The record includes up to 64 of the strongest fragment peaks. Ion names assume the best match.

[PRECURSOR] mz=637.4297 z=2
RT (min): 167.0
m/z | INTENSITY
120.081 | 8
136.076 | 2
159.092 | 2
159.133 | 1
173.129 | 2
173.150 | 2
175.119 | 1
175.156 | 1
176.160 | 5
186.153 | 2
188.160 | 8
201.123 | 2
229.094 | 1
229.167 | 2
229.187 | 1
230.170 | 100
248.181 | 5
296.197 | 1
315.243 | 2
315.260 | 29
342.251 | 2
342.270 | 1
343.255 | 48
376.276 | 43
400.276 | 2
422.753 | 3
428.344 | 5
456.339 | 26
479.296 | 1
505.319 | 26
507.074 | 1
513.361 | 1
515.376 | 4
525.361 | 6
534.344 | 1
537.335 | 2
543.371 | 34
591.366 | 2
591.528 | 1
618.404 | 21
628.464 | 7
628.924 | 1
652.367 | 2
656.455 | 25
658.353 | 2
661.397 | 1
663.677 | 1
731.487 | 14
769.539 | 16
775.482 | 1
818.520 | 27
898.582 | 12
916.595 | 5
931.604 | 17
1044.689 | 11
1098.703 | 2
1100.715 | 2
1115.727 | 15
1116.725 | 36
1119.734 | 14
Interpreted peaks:
y1 +K[TMT6plex]	376.276
y2 +E	505.319
y3 +I	618.404
y4 +L	731.487
y5 +S	818.520
y6 +I	931.604
b1 +[TMT6plex]-L	343.255
b2 +I	456.339
b3 +S	543.371
b4 +L	656.455
b5 +I	769.539
b6 +E	898.582
b3-H2O	525.361
a1	315.260
a2	428.344
a3	515.376
a4	628.464
int IS-CO	173.129
int IS	201.123
tag ion	230.170
Best match: [TMT6plex]-LISLIEK[TMT6plex]
P(correct): 60%
Other contenders: [TMT6plex]-LLSLLEK[TMT6plex], probability 35%
Mass alone cannot separate the I and L versions.

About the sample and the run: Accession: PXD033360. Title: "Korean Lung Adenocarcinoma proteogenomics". The sample originates from Homo sapiens. Recorded for this sample: material: lung tissue; clinical group: never-smoker lung adenocarcinoma without EGFR or ALK alteration; extract: tryptic peptides, high-pH reversed-phase fraction, global proteome; fraction: 5. Digestion: trypsin. Recorded with HCD fragmentation (instrument: Q Exactive).